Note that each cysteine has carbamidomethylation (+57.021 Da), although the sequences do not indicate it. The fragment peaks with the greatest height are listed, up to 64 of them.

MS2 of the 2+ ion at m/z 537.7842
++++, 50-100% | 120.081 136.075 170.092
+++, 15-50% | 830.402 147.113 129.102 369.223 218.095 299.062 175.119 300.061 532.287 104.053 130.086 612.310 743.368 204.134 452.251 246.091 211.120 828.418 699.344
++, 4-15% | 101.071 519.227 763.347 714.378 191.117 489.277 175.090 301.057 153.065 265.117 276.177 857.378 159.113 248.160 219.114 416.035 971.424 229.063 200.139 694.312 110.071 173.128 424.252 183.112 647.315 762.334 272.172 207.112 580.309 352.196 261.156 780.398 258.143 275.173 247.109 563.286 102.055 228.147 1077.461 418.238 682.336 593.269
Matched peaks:
- y1, 147.113
- y2, 261.156
- y1-H2O, 129.102
- y1-NH3, 130.086
- a2, 175.090
- Imm-Q, 101.071
- Imm-E, 102.055
- Imm-M, 104.053
Candidates, best first:
1) MAQLQLENK	tentative, 55%
2) TPKSENRDK	speculative, 5%
3) something else	tentative, 40%
Neutral mass: 1073.554 Da

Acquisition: Taxon: Homo sapiens. The sample: strain: HEK293T; material: cell lysate; extract: anti-FLAG immunoprecipitate, 3×FLAG peptide eluate; time: 48 h after transfection. Proteins were digested with trypsin. Instrument: Q Exactive HF; fragmentation: HCD.